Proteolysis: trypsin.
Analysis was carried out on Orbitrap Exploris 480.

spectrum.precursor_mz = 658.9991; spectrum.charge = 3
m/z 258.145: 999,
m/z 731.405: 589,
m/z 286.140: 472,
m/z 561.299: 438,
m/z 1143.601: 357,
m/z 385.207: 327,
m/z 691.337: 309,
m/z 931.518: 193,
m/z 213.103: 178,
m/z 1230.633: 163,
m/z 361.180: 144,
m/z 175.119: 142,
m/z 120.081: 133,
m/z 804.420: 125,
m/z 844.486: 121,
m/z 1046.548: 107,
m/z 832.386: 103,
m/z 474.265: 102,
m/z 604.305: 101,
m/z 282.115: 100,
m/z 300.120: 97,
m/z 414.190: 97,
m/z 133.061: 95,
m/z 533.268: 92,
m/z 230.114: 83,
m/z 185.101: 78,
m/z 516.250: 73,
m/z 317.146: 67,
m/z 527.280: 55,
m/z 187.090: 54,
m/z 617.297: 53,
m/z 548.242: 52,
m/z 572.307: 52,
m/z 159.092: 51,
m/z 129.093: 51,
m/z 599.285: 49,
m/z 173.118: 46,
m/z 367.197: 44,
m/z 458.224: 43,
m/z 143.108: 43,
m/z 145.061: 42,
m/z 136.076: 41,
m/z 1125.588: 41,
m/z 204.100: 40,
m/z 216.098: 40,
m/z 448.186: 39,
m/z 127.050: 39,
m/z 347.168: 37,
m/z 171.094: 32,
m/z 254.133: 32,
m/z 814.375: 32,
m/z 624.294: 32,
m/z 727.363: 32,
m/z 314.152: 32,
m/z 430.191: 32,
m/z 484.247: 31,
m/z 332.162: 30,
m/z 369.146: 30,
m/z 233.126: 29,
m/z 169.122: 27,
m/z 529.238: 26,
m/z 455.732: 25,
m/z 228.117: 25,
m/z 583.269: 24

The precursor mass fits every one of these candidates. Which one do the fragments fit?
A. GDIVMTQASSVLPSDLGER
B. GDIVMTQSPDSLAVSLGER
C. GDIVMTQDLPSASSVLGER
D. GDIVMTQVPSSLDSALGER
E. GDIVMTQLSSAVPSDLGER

GDIVMTQSPDSLAVSLGER, labeled B. Count the b and y ions that match: 8 for A, 16 for B, 8 for C, 8 for D and 8 for E.

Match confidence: 99%
Peaks accounted for: 258.145 is a3 | 731.405 is y7 | 286.140 is b3 | 561.299 is y5 | 1143.601 is y11 | 385.207 is b4 | 931.518 is y9 | 1230.633 is y12 | 361.180 is y3 | 175.119 is y1 | 844.486 is y8 | 1046.548 is y10 | 832.386 is b8 | 474.265 is y4 | 300.120 is int SPD | 230.114 is int TQ | 516.250 is b5 | 317.146 is int TQS | 617.297 is b6 | 572.307 is y11(2+) | 599.285 is b6-18 | 367.197 is b4-18 | 145.061 is a2 | 1125.588 is y11-18 | 216.098 is int QS | 448.186 is int MTQS | 814.375 is b8-18 | 314.152 is int VMT-18 | 332.162 is int VMT